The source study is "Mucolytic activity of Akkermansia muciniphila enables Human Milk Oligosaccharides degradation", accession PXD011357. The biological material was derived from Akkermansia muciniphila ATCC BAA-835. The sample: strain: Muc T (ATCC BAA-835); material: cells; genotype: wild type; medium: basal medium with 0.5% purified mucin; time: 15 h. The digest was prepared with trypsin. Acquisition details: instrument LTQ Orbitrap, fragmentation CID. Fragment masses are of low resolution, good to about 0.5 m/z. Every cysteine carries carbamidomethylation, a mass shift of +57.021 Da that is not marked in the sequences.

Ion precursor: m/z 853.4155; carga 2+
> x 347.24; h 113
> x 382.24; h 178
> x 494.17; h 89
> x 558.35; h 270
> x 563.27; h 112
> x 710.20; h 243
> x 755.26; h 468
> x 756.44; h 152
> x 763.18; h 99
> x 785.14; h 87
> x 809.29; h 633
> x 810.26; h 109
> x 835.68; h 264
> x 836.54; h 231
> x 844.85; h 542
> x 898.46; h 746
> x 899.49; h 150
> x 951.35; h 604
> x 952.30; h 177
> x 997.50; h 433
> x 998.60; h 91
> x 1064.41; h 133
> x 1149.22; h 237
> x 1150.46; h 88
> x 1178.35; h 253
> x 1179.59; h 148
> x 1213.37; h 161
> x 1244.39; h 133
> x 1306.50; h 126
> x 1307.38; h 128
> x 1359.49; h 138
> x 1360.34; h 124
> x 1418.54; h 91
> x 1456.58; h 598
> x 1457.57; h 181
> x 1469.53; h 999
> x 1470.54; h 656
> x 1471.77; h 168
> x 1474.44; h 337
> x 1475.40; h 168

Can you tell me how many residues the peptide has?
Its length is 15 residues.

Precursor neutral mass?
First m/z − 1.00728, then × 2: 1704.816 Da.

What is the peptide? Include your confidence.
HVYQNISTSLTDDGR
Chance of being right: 99%

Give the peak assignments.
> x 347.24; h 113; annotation none
> x 382.24; h 178; annotation y7++
> x 494.17; h 89; annotation none
> x 558.35; h 270; annotation none
> x 563.27; h 112; annotation y5 or b10-H2O++
> x 710.20; h 243; annotation none
> x 755.26; h 468; annotation b6
> x 756.44; h 152; annotation b6 iso1
> x 763.18; h 99; annotation y7
> x 785.14; h 87; annotation none
> x 809.29; h 633; annotation none
> x 810.26; h 109; annotation none
> x 835.68; h 264; annotation none
> x 836.54; h 231; annotation none
> x 844.85; h 542; annotation none
> x 898.46; h 746; annotation none
> x 899.49; h 150; annotation none
> x 951.35; h 604; annotation y9
> x 952.30; h 177; annotation y9 iso1
> x 997.50; h 433; annotation none
> x 998.60; h 91; annotation none
> x 1064.41; h 133; annotation y10
> x 1149.22; h 237; annotation none
> x 1150.46; h 88; annotation none
> x 1178.35; h 253; annotation y11
> x 1179.59; h 148; annotation none
> x 1213.37; h 161; annotation none
> x 1244.39; h 133; annotation b11
> x 1306.50; h 126; annotation y12
> x 1307.38; h 128; annotation y12 iso1
> x 1359.49; h 138; annotation b12
> x 1360.34; h 124; annotation b12 iso1
> x 1418.54; h 91; annotation none
> x 1456.58; h 598; annotation b13-H2O
> x 1457.57; h 181; annotation none
> x 1469.53; h 999; annotation y13
> x 1470.54; h 656; annotation y13 iso1
> x 1471.77; h 168; annotation none
> x 1474.44; h 337; annotation b13
> x 1475.40; h 168; annotation b13 iso1

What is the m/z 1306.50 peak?
The peak at m/z 1306.50 is the ion y12, which here means the last 12 residues (QNISTSLTDDGR), charge 1+.